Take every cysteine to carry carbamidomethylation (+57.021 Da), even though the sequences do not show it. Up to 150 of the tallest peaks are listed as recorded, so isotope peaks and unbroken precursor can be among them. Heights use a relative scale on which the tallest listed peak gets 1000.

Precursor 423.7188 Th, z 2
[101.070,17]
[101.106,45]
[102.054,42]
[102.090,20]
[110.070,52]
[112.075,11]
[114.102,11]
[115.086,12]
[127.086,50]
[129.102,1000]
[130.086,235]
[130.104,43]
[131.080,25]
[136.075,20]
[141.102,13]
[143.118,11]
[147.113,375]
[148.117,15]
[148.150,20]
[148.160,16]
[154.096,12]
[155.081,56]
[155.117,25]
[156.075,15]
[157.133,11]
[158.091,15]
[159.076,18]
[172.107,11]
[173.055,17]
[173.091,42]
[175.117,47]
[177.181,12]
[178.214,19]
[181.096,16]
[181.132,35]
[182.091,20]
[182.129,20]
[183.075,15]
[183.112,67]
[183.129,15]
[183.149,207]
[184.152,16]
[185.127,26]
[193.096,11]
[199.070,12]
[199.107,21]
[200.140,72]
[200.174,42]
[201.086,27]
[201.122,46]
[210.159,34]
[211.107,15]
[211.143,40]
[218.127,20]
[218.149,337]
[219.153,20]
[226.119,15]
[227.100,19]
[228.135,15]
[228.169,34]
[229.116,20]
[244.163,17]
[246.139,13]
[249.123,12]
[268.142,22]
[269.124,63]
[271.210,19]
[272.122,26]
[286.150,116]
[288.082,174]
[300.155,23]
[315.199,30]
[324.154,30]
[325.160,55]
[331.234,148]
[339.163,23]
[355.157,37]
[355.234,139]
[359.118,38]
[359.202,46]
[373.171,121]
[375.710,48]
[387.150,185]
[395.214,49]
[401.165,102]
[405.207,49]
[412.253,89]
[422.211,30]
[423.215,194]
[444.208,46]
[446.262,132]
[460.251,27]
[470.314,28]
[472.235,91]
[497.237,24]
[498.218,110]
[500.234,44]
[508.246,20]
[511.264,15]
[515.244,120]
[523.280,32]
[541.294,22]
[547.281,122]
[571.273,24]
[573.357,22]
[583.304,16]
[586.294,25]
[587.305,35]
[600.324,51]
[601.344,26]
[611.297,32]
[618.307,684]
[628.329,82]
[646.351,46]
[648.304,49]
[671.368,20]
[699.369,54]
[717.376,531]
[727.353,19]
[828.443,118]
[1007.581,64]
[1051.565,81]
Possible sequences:
#1 EAVSTPSR | good
Formula: C34H59N11O14
Calculated mass: 845.4243 Da
Precursor error: -1.5 ppm
Bond coverage: 6 of 7
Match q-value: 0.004
Stretches of unproven order: P6-S7
What each peak is:
m/z 102.054: a1
m/z 158.091: y1-NH3
m/z 173.091: a2
m/z 175.117: y1
m/z 183.075: b2-H2O
m/z 201.086: b2
m/z 300.155: b3
m/z 359.202: y3
m/z 460.251: y4
m/z 547.281: y5
m/z 628.329: y6-H2O
m/z 646.351: y6
m/z 699.369: y7-H2O
m/z 717.376: y7

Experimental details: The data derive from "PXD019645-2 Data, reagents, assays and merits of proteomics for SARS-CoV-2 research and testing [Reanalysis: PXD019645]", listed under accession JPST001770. Protease: trypsin. Instrument: Orbitrap Fusion Lumos.